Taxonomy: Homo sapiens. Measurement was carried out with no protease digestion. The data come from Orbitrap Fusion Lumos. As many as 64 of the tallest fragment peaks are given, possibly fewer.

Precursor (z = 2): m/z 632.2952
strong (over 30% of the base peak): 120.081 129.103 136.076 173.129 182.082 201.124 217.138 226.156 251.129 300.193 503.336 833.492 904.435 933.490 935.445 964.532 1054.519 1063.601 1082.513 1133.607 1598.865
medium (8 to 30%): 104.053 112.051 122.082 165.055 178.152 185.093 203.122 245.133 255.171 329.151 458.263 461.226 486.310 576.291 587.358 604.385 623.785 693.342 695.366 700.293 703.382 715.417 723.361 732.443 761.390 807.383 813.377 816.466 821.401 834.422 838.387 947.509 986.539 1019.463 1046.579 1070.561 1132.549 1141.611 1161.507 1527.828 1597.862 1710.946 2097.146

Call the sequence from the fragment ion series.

In neutral form, the 2+ precursor at m/z 632.2952 has a mass of 1262.576 Da.

For the y series, read from the C-terminus and start from water plus a proton (19.018):
y1 182.082: +163.064 = Y
y2 329.151: +147.069 = F
y? 807.383: +478.232 = an open gap
y? 904.435: +97.052 = P
y? 1019.463: +115.028 = D
y? 1132.549: +113.086 = L/I
From: last y ion; to: whole peptide (MH+); difference: 131.03 = M

b ions, from the N-terminus, starting at a proton (1.007):
b2 245.133: +244.126 = a gap consistent with F + P, or L/I + M
b? 693.342: +448.209 = an open gap
b? 821.401: +128.059 = Q
b? 935.445: +114.044 = a gap consistent with N, or G + G
b? 1082.513: +147.068 = F
Mass difference, last b ion to MH+ minus H2O: 163.06 = Y

Given the precursor mass, the b ion at 693.342 and the y ion at 807.383 break bonds that are 236.13 apart: a gap consistent with H + V

Result: MLDP<gap 236.13>Q<gap 114.044>FY, incomplete where a mass is shown. I and L are not distinguished.

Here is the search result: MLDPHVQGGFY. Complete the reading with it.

HV accounts for the 236.13 gap (calc. 236.127).
GG accounts for the 114.044 gap (calc. 114.043).
The whole peptide comes to 1262.575 Da, against 1262.576 measured.

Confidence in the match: confident, 99%
Labelled peaks:
182.08 → y1
329.15 → y2
807.38 → y7
904.44 → y8
1019.46 → y9
1132.55 → y10
245.13 → b2
693.34 → b6
821.40 → b7
935.45 → b9
1082.51 → b10
217.14 → a2
1054.52 → a10
623.79 → p-NH3++
576.29 → internal-PHVQGG
104.05 → imm. M
120.08 → imm. F
136.08 → imm. Y